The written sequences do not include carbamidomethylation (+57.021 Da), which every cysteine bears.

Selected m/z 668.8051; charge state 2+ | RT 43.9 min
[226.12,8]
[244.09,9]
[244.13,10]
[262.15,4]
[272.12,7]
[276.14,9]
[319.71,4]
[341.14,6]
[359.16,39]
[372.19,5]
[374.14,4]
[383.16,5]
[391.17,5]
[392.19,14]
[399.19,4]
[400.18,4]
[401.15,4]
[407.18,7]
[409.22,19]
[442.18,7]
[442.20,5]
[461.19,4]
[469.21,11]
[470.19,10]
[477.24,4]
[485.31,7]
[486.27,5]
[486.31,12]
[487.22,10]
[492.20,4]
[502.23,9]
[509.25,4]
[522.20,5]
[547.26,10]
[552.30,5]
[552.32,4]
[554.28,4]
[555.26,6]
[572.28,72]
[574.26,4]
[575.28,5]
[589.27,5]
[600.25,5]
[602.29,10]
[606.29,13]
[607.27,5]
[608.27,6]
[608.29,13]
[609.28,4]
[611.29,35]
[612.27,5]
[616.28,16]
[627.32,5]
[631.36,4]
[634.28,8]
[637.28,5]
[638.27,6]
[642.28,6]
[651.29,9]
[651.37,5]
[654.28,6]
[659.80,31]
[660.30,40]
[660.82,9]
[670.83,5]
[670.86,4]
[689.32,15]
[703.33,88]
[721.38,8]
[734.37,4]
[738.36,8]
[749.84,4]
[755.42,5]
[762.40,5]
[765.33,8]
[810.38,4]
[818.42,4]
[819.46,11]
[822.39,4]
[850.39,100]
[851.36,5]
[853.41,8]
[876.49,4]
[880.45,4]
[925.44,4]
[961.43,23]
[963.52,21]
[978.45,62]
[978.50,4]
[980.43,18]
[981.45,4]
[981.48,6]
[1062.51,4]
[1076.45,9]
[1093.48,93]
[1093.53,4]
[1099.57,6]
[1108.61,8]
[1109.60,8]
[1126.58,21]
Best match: DKDQFMYFSR
Probability correct: 99%
Modifications: none
Calculated monoisotopic mass: 1335.5918 Da
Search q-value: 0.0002
Neutral mass: 1335.596 Da
Matched peaks:
  850.39 y6
  1093.48 y8
  703.33 y5
  572.28 y4
  978.45 y7
  660.30 prec-NH3²⁺
  359.16 b3
  611.29 y9²⁺
  659.80 prec-H2O²⁺
  961.43 y7-NH3
  409.22 y3
  616.28 b5-H2O
  392.19 y3-NH3
  469.21 b4-H2O
  602.29 y9-H2O²⁺
  487.22 b4
  244.13 b2
  470.19 b4-NH3
  244.09 int DQ
  1076.45 y8-NH3
  276.14 int QF
  765.33 b6
  634.28 b5
  407.18 int QFM
  442.18 int FMY
  341.14 b3-H2O
  555.26 y4-NH3
  372.19 int KDQ
  383.16 b6²⁺
  522.20 int DQFM
  262.15 y2
  554.28 y4-H2O

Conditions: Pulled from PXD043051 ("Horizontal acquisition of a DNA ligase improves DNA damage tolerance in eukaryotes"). Derived from Adineta vaga. Sample details: material: whole animal soluble protein extract. Protease used: trypsin. Instrument of acquisition: timsTOF Pro.